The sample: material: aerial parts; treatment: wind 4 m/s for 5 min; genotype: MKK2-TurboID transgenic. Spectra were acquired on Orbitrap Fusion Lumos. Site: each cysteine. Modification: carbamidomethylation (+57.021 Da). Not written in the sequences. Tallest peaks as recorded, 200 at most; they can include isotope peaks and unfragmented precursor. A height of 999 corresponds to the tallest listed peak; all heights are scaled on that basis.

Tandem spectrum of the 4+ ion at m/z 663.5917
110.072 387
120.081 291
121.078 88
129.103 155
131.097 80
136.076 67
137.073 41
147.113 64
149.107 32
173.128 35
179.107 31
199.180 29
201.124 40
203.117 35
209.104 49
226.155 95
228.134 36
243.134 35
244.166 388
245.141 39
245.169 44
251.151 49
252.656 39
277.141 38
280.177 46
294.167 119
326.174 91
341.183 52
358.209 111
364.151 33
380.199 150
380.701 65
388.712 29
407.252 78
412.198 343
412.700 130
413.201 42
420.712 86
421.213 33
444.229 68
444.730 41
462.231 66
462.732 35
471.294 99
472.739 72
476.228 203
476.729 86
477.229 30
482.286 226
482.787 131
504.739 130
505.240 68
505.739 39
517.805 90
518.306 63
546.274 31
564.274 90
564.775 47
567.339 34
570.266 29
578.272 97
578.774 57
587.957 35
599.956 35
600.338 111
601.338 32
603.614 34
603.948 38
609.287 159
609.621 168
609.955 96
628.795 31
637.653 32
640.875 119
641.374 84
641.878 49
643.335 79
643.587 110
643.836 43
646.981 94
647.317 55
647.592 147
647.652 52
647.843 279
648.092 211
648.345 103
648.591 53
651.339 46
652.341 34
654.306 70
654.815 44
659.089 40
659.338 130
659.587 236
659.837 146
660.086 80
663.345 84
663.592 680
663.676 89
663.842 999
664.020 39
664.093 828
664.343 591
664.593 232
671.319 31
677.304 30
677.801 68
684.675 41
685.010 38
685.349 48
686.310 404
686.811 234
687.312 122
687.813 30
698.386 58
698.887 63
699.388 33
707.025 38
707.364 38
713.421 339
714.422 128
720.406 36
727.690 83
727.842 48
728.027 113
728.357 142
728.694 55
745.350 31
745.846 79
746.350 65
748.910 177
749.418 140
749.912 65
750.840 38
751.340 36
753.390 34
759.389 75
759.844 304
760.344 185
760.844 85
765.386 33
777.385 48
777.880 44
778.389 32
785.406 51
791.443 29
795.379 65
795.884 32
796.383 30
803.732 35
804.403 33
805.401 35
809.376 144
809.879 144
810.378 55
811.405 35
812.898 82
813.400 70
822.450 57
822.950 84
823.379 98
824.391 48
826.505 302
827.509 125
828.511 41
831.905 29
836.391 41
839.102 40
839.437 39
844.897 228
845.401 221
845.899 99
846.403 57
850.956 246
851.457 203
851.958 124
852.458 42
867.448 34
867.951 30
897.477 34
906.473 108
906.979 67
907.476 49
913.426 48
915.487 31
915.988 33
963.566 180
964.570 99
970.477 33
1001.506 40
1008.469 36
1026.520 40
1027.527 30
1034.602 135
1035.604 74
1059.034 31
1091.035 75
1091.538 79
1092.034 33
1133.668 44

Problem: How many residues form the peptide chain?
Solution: It contains 23 residues.

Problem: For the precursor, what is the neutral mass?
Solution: 2650.338 Da, where the mass equals 4 times (m/z − 1.00728).

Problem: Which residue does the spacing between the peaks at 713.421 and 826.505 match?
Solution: The two peaks differ by 113.084; this matches leucine or isoleucine (L/I), residue mass 113.084.

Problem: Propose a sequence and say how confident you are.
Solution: HRLPM(+15.99)GDQGFTDFVAHLLEINPK
Probability: 0.99

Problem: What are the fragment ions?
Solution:
ion	m/z
precursor 4+ M+1	663.842
precursor 4+ M+2	664.093
precursor 4+	663.592
precursor 4+ M+3	664.343
b12 2+	686.310
y2	244.166
immonium H	110.072
b7 2+	412.198
y6	713.421
b13 2+	759.844
y7	826.505
immonium F	120.081
precursor-CH4SO 4+ M+1	647.843
y15 2+	850.956
precursor-NH3 4+ M+1	659.587
b12 2+ M+1	686.811
b15 2+	844.897
y8 2+	482.286
b15 2+ M+1	845.401
precursor-CH4SO 4+ M+2	648.092
b8 2+	476.228
y15 2+ M+1	851.457
b13 2+ M+1	760.344
y8	963.566
y13 2+	748.910
b16 3+ M+1	609.621
b16 3+	609.287
y1-H2O	129.103
precursor-CH4SO 4+	647.592
precursor-NH3 4+ M+2	659.837
b14 2+ M+1	809.879
b14 2+	809.376
b19 3+ M+2	728.357
y13 2+ M+1	749.418
y9	1034.602
y8 2+ M+1	482.787
b7 2+ M+1	412.700
precursor-NH3 4+	659.338
b9 2+	504.739
y6 M+1	714.422
y7 M+1	827.509
y15 2+ M+2	851.958
b12 2+ M+2	687.312
y11 2+	640.875
b2	294.167
b19 3+ M+1	728.027
y3	358.209
y5	600.338
y16-NH3 2+	906.473
precursor-CH4SO 4+ M+3	648.345
y4	471.294
b15 2+ M+2	845.899
y8 M+1	964.570
b10 2+	578.272
b16 3+ M+2	609.955
y2-H2O	226.155
b17 3+	646.981
b5 2+	326.174
y9 2+	517.805
b8 2+ M+1	476.729
b13 2+ M+2	760.844
y11 2+ M+1	641.374
y14 2+ M+1	822.950
b19 3+	727.690
precursor-NH3 4+ M+3	660.086
b10-CH4SO	1091.538
b3	407.252
b7-CH4SO	759.389
b19 2+	1091.035
y9 M+1	1035.604
b9 2+ M+1	505.240
b12-NH3 2+	677.801
y16-NH3 2+ M+1	906.979
y13 2+ M+2	749.912
y1	147.113
y12 2+ M+1	698.887
y9 2+ M+1	518.306
y12 2+	698.386
b15 2+ M+3	846.403
b10 2+ M+1	578.774
y14 2+	822.450
b19 3+ M+3	728.694
b14 2+ M+2	810.378
b17 3+ M+1	647.317
b17 3+ M+2	647.652
y3-NH3	341.183
y11 2+ M+2	641.878
internal-HL	251.151
internal-AH	209.104
y16-NH3 2+ M+2	907.476
b18 3+ M+2	685.349
b16 2+	913.426
b5	651.339
y10	1133.668
y2 M+1	245.169
y15 2+ M+3	852.458
b7 2+ M+2	413.201
b15-NH3 2+	836.391
b18 3+	684.675
y7 M+2	828.511
b18 2+	1026.520
precursor-H2O 4+	659.089
b9 2+ M+2	505.739
b4 2+	252.656
b2-NH3	277.141
b18 3+ M+1	685.010
b13-H2O 2+	750.840
b9	1008.469
b13-H2O 2+ M+1	751.340
internal-IN	228.134
internal-LE	243.134
y10 2+	567.339
b5 M+1	652.341
internal-FTD	364.151
y12 2+ M+2	699.388
b20 3+	765.386
y5 M+1	601.338
b11 2+	628.795
b12-H2O 2+	677.304
b8 2+ M+2	477.229
b12 2+ M+3	687.813

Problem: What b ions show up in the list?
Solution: b2, b3, b4, b5, b7, b8, b9, b10, b11, b12, b13, b14, b15, b16, b17, b18, b19 and b20.

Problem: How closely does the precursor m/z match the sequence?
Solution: A theoretical m/z of 663.5904 puts the error at +1.9 ppm.